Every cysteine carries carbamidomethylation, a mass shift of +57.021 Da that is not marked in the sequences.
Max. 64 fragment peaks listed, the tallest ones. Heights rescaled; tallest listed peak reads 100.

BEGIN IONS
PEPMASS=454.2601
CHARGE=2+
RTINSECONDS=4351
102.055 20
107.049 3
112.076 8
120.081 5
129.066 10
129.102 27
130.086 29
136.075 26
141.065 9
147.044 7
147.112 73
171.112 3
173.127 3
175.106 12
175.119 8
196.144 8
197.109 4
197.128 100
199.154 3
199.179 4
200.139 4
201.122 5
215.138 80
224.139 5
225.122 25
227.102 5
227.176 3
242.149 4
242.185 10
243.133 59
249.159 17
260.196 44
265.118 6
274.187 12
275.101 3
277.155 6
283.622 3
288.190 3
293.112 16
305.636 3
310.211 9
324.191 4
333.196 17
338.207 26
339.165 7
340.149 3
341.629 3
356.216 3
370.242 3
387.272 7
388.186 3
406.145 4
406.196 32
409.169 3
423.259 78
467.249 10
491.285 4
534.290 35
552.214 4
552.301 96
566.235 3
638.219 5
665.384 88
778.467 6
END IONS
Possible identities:
- ELLEYLK | 0.50
- EILEYLK | 0.50
Peaks accounted for (best match):
102.055 → a1
129.102 → y1-H2O
130.086 → y1-NH3
136.075 → Imm-Y
147.112 → y1
199.179 → int LL-CO
215.138 → a2
225.122 → b2-H2O
227.176 → int LL
242.185 → y2-H2O
243.133 → b2
249.159 → int YL-CO
260.196 → y2
265.118 → int EY-CO
275.101 → int EY-H2O
277.155 → int YL
293.112 → int EY
324.191 → y5-H2O++
333.196 → y5++
338.207 → b3-H2O
356.216 → b3
388.186 → int LEY-H2O
406.196 → int LEY
423.259 → y3
467.249 → b4-H2O
534.290 → y4-H2O
552.301 → y4
665.384 → y5
778.467 → y6

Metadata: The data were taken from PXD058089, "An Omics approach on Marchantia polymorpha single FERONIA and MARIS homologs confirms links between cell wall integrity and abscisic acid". Sample organism: Marchantia polymorpha. Experimental condition: run type: fraction series; material: thallus with rhizoids; pooled conditions: Tak-1, Tak-2, Mpfer-1, Mpmri-1; extract: strong cation exchange fractionation; fraction: SCX fraction 5. Proteins were digested with trypsin. MS/MS on Q Exactive Plus, fragmentation by HCD.